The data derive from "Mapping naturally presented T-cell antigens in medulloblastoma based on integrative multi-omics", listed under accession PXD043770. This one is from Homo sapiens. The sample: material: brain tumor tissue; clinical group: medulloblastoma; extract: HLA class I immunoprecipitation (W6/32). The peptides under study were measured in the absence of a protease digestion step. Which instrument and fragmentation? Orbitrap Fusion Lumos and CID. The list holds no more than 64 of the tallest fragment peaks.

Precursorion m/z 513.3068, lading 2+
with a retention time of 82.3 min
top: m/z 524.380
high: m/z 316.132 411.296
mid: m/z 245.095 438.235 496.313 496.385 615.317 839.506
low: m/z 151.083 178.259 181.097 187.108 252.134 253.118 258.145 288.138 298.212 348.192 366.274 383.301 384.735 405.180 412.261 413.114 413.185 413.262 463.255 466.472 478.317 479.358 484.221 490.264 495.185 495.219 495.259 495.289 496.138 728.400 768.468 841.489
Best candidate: ALLLLPM[+15.9949]APA - 99%
Chemical formula: C48H84N10O12S
Monoisotopic mass: 1024.5991 Da
Intensity explained: 83%
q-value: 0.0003
From protein: Pituitary adenylate cyclase-activating polypeptide type I receptor (ADCYAP1R1, P41586)
Location: 11-20
Organism: Homo sapiens
Neutral mass: 1024.599 Da
Residues the ladder does not order: A1-L2, P9-A10
Marked peaks:
187.108 → y2
245.095 → int(PM[+15.9949])
258.145 → y3
298.212 → b3
316.132 → int(PM[+15.9949]A)
383.301 → a4
405.180 → y4
411.296 → b4
413.185 → int(PM[+15.9949]AP)
438.235 → y5-CH4SO
496.385 → a5
524.380 → b5
615.317 → y6
728.400 → y7
768.468 → b7
839.506 → b8
841.489 → y8